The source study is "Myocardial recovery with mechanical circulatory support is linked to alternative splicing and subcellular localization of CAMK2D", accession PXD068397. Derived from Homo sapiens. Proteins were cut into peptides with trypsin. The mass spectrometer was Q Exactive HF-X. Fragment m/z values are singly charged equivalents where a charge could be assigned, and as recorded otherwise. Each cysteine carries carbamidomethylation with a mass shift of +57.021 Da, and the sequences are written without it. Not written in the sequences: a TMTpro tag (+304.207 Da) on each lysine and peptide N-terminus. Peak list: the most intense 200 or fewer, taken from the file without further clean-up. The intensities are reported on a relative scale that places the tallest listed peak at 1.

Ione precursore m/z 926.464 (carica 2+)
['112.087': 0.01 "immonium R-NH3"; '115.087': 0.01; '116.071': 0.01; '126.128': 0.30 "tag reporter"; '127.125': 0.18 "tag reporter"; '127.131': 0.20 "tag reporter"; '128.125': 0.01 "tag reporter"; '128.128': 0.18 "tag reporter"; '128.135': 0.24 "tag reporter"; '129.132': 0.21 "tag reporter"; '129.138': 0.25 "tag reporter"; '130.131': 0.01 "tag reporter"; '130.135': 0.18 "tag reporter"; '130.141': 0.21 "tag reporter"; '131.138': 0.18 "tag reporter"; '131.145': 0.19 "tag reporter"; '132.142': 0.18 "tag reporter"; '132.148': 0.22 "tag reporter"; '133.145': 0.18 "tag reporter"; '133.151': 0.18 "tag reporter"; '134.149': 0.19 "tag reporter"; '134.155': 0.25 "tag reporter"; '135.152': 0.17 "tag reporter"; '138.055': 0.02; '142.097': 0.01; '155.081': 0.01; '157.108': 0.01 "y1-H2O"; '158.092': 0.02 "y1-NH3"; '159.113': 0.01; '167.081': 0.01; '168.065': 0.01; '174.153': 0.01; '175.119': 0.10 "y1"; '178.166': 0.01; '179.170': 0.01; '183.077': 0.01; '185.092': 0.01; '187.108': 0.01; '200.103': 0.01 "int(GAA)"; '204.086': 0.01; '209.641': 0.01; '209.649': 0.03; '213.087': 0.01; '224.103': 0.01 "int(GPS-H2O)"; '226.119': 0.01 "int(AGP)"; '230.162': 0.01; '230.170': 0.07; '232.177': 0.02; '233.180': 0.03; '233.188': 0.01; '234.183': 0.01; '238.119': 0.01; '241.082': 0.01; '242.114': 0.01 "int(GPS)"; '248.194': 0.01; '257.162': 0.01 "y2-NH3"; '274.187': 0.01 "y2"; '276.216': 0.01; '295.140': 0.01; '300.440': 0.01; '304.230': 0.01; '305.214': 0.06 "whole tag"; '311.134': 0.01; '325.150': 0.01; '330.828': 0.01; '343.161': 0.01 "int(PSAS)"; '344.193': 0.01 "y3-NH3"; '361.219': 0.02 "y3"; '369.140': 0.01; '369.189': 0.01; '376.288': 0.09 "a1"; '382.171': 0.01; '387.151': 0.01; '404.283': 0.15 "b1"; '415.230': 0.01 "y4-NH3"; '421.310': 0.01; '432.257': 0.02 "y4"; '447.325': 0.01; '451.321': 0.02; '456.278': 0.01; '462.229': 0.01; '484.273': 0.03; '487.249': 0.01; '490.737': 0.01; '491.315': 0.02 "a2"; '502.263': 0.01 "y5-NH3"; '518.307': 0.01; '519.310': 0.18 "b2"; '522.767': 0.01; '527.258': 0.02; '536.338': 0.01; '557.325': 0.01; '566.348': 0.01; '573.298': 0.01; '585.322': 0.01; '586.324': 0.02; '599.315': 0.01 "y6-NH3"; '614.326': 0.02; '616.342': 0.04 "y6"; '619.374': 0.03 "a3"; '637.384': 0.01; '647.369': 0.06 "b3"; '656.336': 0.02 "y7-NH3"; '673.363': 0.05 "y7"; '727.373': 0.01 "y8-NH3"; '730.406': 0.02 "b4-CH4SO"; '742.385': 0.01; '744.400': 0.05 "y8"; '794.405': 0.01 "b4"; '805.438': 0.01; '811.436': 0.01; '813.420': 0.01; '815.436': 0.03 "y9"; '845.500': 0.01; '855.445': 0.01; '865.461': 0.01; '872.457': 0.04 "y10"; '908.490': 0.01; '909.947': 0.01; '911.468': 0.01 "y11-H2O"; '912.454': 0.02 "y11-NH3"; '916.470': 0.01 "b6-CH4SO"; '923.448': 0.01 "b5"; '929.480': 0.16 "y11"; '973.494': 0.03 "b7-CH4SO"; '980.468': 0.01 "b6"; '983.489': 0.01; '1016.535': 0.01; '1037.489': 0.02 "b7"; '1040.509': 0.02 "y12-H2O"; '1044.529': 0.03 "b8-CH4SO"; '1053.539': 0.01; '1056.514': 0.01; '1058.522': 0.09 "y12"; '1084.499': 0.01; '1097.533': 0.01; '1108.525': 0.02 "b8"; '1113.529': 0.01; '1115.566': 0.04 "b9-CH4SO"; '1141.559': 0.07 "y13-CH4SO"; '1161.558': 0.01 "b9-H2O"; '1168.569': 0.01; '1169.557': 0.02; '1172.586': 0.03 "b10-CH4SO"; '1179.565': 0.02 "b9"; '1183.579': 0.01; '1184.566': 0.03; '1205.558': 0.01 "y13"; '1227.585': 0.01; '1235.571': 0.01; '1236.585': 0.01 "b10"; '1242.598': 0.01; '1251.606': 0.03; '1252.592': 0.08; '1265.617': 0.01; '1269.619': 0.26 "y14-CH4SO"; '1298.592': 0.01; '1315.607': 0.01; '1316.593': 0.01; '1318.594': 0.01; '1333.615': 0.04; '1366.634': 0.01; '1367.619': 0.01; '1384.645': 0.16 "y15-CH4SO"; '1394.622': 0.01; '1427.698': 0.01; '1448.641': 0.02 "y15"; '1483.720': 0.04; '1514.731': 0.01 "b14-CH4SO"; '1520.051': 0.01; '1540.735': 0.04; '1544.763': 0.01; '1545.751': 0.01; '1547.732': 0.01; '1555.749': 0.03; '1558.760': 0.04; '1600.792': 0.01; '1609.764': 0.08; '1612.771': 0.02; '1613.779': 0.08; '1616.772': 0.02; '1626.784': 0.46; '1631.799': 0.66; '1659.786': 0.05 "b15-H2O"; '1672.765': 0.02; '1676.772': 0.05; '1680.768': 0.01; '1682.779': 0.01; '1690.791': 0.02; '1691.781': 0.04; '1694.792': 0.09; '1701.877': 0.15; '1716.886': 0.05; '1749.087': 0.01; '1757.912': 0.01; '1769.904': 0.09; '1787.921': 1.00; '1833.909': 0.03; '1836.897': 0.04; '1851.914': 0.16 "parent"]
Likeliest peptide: VDQM[Oxidation]EGGAAGPSASVR
Conf.: 99%
Modifications: oxidation on M4
Calculated mass: 1850.9117 Da
Precursor neutral mass: 1850.913 Da